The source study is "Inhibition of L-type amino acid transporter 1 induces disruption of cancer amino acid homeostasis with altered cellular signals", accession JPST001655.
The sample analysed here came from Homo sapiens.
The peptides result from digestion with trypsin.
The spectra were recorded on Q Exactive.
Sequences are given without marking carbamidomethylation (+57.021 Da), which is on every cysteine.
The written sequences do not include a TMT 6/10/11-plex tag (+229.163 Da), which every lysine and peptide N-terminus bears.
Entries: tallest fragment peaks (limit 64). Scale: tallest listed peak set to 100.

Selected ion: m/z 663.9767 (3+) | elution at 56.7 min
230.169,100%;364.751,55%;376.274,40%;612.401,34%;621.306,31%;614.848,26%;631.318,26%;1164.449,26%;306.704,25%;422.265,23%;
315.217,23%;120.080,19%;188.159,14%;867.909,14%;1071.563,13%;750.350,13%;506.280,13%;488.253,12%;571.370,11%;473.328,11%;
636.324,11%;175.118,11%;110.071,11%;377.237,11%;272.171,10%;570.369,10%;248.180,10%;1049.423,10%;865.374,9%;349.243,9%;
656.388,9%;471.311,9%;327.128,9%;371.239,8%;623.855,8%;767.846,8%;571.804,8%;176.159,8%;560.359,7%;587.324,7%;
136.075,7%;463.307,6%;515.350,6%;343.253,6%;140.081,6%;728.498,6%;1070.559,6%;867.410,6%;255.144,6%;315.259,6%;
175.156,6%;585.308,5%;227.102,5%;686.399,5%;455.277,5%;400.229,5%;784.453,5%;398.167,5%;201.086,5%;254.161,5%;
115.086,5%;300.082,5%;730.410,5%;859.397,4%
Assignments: 230.169 = tag ion; 364.751 = y4 2+; 376.274 = y1; 612.401 = y3-NH3; 621.306 = b3; 631.318 = p-H3PO4 3+; 1164.449 = b8-H3PO4; 306.704 = y3-NH3 2+; 422.265 = y5 2+; 315.217 = y3 2+; 120.080 = immonium F; 750.350 = b4; 506.280 = b2; 636.324 = y9-H3PO4 2+; 377.237 = b1; 1049.423 = b7-H3PO4; 865.374 = b5; 349.243 = a1; 571.804 = y8-H3PO4 2+; 515.350 = y2-NH3; 728.498 = y4; 254.161 = int(PR)
Best hit: FEDEDS[Phospho]DDVPRK
Certainty: 99%
Modifications: phosphorylation on S6
Calculated mass: 1988.9134 Da
Cleavages seen: 9 of 11
Taxon: Homo sapiens
Precursor neutral mass: 1988.908 Da
Residues the ladder does not order: S6-D7, P10-R11